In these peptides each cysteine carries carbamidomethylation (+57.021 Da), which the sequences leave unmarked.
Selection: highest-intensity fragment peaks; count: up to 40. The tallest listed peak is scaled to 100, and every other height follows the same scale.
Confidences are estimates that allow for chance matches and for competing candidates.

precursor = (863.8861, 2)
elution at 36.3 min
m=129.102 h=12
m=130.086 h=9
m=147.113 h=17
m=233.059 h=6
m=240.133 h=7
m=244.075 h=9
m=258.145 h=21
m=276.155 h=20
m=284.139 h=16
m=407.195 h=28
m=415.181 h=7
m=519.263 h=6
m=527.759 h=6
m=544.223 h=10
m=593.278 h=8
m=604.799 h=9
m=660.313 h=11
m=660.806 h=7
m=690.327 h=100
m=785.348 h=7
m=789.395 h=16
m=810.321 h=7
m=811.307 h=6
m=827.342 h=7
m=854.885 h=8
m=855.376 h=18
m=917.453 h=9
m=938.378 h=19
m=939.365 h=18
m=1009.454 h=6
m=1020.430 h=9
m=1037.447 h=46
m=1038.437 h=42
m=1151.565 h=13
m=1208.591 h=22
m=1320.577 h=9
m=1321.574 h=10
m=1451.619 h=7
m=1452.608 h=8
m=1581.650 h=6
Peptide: TCEQGPHQVPWMEK - 99%
Elemental formula: C74H111N21O23S2
Calculated monoisotopic mass: 1725.7603 Da
Share of listed intensity explained: 78%
Bonds covered: 10 of 13
Source protein: Progranulin (GRN, P28799)
Location: 334-347
Species: Homo sapiens
Precursor neutral mass: 1725.758 Da
Annotation:
y1-H2O 129.102
y1-NH3 130.086
y1 147.113
b2-H2O 244.075
y2-H2O 258.145
y2 276.155
internal PW 284.139
y3 407.195
internal PWM 415.181
y8^2 527.759
internal PWME 544.223
y4 593.278
y10^2 604.799
y11-NH3^2 660.313
y5 690.327
y6 789.395
b7 810.321
precursor-H2O^2 854.885
precursor-NH3^2 855.376
y7 917.453
b8 938.378
a9 1009.454
b9 1037.447
y9 1151.565
y10 1208.591
b11 1320.577
b11 13C 1321.574
b12 1451.619

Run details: The material is from Homo sapiens. Tandem mass spectra were obtained by HCD.